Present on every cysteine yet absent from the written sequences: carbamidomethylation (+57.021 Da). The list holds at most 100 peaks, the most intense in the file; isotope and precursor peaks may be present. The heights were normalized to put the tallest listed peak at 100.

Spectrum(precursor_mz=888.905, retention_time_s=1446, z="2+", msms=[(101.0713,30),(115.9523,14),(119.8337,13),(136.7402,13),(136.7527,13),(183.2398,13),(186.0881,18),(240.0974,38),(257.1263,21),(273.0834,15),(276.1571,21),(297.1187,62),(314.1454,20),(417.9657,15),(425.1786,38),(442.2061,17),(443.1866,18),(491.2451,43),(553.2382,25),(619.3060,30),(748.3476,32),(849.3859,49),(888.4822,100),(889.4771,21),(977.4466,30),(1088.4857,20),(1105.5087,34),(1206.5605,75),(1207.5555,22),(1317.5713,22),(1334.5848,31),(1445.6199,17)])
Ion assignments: 276.1571: y2; 491.2451: y4; 619.3060: y5; 748.3476: y6; 849.3859: y7; 977.4466: y8; 1105.5087: y9; 1206.5605: y10; 443.1866: b4; 1088.4857: y9-17; 1317.5713: y11-17; 297.1187: b3-18; 425.1786: b4-18; 553.2382: b5-18; 186.0881: GQ internal; 257.1263: QQ internal; 314.1454: GQQ internal; 442.2061: GQQQ internal; 101.0713: immonium Q; 1207.5555: y10 iso1
Proposed peptide: EGQQQTQQTEQSQEK
Estimated confidence: confident, 98%
Modified residues: none
Molecular formula: C69H113N23O32
Calculated mass: 1775.7922 Da
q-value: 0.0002
Neutral mass: 1775.795 Da

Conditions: Proteins were proteolysed with trypsin. Acquired on Q Exactive with HCD.